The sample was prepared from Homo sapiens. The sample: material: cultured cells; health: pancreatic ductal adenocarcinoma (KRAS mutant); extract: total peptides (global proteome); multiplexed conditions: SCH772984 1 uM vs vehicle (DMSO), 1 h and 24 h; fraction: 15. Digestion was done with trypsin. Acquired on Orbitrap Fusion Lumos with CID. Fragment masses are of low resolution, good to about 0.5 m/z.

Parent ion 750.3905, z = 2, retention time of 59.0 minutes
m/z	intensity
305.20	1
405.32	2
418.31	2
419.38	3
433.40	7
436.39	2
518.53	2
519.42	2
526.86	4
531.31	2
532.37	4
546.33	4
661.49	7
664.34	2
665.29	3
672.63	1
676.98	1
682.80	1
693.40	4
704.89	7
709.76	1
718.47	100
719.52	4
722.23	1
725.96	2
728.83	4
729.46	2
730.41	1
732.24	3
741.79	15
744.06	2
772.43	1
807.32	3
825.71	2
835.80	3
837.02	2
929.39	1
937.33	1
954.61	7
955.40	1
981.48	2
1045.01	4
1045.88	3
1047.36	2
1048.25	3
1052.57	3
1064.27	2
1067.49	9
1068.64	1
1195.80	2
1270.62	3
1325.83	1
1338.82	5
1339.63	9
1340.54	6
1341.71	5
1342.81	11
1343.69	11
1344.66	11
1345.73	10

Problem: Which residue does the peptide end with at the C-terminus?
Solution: Arginine, i.e. R.

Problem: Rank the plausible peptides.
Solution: [TMTpro]-QIFC[Carbamidomethyl]QAC[Carbamidomethyl]LR
Est. probability: 0.99

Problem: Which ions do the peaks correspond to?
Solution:
* 807.32 = y6
* 1067.49 = y8
* 433.40 = b1
* 546.33 = b2
* 693.40 = b3
* 981.48 = b5
* 1052.57 = b6
* 665.29 = a3
* 1068.64 = y8 13C

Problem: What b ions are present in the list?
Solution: b1, b2, b3, b5 and b6.

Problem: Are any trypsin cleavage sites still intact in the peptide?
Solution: None were missed.

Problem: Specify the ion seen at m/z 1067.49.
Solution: m/z 1067.49: y8, the last 8 residues (IFCQACLR), charge 1+.